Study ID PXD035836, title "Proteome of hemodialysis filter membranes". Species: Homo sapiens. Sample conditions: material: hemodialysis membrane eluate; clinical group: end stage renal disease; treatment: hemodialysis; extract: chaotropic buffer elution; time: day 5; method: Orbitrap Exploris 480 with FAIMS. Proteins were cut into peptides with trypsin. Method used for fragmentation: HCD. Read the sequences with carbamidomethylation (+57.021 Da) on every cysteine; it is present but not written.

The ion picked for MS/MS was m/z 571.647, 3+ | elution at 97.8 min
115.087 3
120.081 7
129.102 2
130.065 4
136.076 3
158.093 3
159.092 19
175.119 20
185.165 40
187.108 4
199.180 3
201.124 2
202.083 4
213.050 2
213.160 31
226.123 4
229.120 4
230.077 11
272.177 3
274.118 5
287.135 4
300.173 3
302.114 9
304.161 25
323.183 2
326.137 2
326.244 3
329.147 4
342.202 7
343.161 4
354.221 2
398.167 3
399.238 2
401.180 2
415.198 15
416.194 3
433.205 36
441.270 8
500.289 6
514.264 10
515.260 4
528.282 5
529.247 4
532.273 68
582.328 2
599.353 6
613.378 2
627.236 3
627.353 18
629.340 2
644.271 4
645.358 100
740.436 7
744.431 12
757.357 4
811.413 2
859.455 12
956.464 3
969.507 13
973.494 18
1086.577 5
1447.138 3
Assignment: VLLDWINDVLVEER
Reliability: near certain, 99%
Modified residues: none; Theoretical neutral mass: 1711.9145 Da; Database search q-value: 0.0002; Species: Homo sapiens; Precursor neutral mass: 1711.919 Da; Order not shown by the fragments: V1-L2
Peak identities: 158.093: y1-NH3+ | 159.092: Imm-W | 175.119: y1+ | 185.165: a2+ | 201.124: int. LD-CO | 202.083: int. ND-CO | 213.160: b2+ | 229.120: int. LD | 230.077: int. ND | 272.177: int. WI-CO | 274.118: int. DW-CO | 287.135: y2-NH3+ | 300.173: int. WI | 302.114: int. DW | 304.161: y2+ | 323.183: y5++ | 326.244: b3+ | 329.147: int. NDV | 342.202: int. LLD | 343.161: int. IND | 415.198: y3-H2O+ | 433.205: y3+ | 441.270: b4+ | 514.264: y4-H2O+ | 528.282: int. LLDW | 532.273: y4+ | 599.353: a5+ | 627.353: b5+ | 645.358: y5+ | 740.436: b6+ | 744.431: y6+ | 859.455: y7+ | 956.464: y8-NH3+ | 969.507: b8+ | 973.494: y8+ | 1086.577: y9+